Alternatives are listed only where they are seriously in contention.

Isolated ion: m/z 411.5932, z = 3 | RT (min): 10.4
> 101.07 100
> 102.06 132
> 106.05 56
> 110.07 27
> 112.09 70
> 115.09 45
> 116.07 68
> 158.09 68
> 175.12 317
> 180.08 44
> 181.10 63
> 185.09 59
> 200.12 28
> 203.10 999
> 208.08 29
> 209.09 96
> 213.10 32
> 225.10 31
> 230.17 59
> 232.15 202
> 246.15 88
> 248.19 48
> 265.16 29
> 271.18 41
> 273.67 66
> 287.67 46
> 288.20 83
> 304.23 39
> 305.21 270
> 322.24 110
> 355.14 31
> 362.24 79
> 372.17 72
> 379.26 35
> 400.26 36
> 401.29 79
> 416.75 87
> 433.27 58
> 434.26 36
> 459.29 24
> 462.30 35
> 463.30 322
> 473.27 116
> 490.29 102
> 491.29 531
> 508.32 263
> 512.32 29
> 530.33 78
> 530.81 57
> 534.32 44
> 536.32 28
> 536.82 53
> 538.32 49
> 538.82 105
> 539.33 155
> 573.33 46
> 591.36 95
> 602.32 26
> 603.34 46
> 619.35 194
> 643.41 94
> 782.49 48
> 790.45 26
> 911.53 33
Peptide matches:
#1 (tmtpro)-ERLELLR (fair, 80%)
#2 (tmtpro)-ERLELIR (speculative, 15%)
The I/L forms fit the peaks equally well.
Identified fragments, assuming the first: y1 at 175.12, y2 at 288.20, y3 at 401.29, y4 at 530.33, y5 at 643.41, y6++ at 400.26, b1 at 434.26, b4++ at 416.75, y1-NH3 at 158.09, y2-NH3 at 271.18, y4-H2O at 512.32, y6-NH3 at 782.49, b2-NH3 at 573.33, imm. E at 102.06, imm. R-NH3 at 112.09, cleaved tag at 305.21

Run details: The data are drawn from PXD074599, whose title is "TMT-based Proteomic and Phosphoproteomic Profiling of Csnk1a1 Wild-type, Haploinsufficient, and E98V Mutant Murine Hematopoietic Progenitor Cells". Source organism: Mus musculus. SDS lysis, PAC/SP3 Lys-C/trypsin digestion, TMTpro 16-plex labelling and pooling, Ti-IMAC phosphoenrichment, high-pH fractionation (46 proteome or 12 phospho fractions), Evosep One 60 SPD, Orbitrap Exploris 480 positive Top10 DDA with HCD. Sample details: material: hematopoietic progenitor cells; extract: total proteome; mixed genotypes: Csnk1a1 wild type, heterozygous floxed, haploinsufficient, E98V mutant; fraction: 28. Digest: trypsin. For these measurements the instrument was Orbitrap Exploris 480 and fragmentation was done by HCD.